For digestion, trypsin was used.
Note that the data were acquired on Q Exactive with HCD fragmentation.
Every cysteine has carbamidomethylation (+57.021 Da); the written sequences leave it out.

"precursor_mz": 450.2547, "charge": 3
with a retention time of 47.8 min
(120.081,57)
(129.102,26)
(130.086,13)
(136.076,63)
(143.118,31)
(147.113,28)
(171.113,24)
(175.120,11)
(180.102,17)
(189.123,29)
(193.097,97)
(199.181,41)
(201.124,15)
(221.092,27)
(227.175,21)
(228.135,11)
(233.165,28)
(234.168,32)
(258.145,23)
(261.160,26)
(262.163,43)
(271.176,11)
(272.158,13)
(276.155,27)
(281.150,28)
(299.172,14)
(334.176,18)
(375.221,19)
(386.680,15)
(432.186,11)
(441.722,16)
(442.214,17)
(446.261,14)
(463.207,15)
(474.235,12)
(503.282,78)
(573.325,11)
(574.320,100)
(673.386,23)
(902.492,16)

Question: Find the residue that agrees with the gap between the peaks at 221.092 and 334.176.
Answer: Difference 113.084, in line with leucine or isoleucine (L/I) (residue mass 113.084).

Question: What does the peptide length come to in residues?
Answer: Its length is 14 residues.

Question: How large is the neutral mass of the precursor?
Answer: It is 1347.742 Da, since (m/z − 1.00728) × 3 gives that value.

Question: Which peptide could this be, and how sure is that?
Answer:
- GYILSAAVAGAVEK | confident, 99%

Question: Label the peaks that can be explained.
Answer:
* 129.102 = y1-H2O+
* 130.086 = y1-NH3+
* 136.076 = imm. Y
* 143.118 = internal AV-CO
* 147.113 = y1+
* 171.113 = internal AV
* 193.097 = a2+
* 199.181 = internal IL-CO
* 201.124 = internal LS
* 221.092 = b2+
* 227.175 = internal IL
* 228.135 = internal VAG
* 258.145 = y2-H2O+
* 272.158 = internal LSA
* 276.155 = y2+
* 299.172 = internal AVAG
* 334.176 = b3+
* 375.221 = y3+
* 446.261 = y4+
* 503.282 = y5+
* 574.320 = y6+
* 673.386 = y7+
* 902.492 = y10+

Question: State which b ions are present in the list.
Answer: b2 and b3.

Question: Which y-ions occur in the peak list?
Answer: y1, y2, y3, y4, y5, y6, y7 and y10.

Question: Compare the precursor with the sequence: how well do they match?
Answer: Expected m/z 450.2539; deviation +1.8 ppm.

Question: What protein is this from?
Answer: Chitinase II/V-like catalytic domain-containing protein (PSYICH_LOCUS5929, A0A9P0GBD7), residues 180 to 193.